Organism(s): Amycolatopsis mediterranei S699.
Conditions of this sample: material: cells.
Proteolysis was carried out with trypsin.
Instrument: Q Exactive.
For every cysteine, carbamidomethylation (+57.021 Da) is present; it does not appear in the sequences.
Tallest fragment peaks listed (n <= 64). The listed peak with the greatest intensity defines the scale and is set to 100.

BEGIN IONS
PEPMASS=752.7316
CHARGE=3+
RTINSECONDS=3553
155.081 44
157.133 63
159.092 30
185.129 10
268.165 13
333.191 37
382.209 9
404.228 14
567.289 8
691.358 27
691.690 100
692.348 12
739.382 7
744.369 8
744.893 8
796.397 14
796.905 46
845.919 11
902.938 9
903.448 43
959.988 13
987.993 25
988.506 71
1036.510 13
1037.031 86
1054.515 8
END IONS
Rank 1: AIPGLNVVRPADANETAYAWK (confidence 90%)
Elemental formula: C102H158N28O30
Theoretical neutral mass: 2255.1699 Da
Bond coverage: 9 of 20
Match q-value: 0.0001
Observed mass: 2255.173 Da
Explained peaks: 157.133 (a2) | 159.092 (imm W) | 185.129 (b2) | 268.165 (internal IPG) | 333.191 (y2) | 382.209 (internal PGLN) | 404.228 (y3) | 567.289 (y4) | 691.358 (y19+++) | 739.382 (y6) | 796.397 (y14++) | 845.919 (y15++) | 902.938 (y16++) | 987.993 (y18++)